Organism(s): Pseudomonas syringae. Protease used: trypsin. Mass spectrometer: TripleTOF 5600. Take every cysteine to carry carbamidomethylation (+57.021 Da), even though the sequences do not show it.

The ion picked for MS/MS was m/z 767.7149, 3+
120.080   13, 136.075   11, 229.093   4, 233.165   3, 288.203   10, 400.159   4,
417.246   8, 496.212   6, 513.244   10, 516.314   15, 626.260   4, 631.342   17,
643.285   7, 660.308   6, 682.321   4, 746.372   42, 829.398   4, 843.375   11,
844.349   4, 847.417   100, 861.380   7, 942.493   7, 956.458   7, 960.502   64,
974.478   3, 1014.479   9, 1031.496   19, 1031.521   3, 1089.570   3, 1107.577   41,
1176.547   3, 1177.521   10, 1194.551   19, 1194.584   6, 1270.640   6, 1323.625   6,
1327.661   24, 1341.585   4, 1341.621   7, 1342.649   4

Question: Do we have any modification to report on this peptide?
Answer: No, nothing to report.

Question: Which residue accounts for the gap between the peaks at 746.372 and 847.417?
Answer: The spacing comes out at 101.045. That corresponds to threonine (T), residue mass 101.048.

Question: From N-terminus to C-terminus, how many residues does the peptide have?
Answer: Peptide length = 21 residues.

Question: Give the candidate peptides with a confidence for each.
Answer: NNGNLFGGSIGYFLTDDVELR
Confidence: 0.99
Could also be: none in contention

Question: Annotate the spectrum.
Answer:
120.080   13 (imm. F), 136.075   11 (imm. Y), 229.093   4 (b2), 233.165   3 (none), 288.203   10 (y2), 400.159   4 (b4),
417.246   8 (y3), 496.212   6 (b5-NH3), 513.244   10 (b5), 516.314   15 (y4), 626.260   4 (none), 631.342   17 (y5),
643.285   7 (b6-NH3), 660.308   6 (b6), 682.321   4 (none), 746.372   42 (y6), 829.398   4 (y7-H2O), 843.375   11 (b9-H2O),
844.349   4 (b9-NH3), 847.417   100 (y7), 861.380   7 (b9), 942.493   7 (y8-H2O), 956.458   7 (b10-H2O), 960.502   64 (y8),
974.478   3 (b10), 1014.479   9 (b11-NH3), 1031.496   19 (b11), 1031.521   3 (none), 1089.570   3 (y9-H2O), 1107.577   41 (y9),
1176.547   3 (b12-H2O), 1177.521   10 (b12-NH3), 1194.551   19 (b12), 1194.584   6 (none), 1270.640   6 (y10), 1323.625   6 (b13-H2O),
1327.661   24 (y11), 1341.585   4 (none), 1341.621   7 (b13), 1342.649   4 (none)

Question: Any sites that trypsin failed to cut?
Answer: No missed cleavages.

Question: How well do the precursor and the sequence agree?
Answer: The theoretical value, m/z 767.7097, yields a relative error of +6.7 ppm.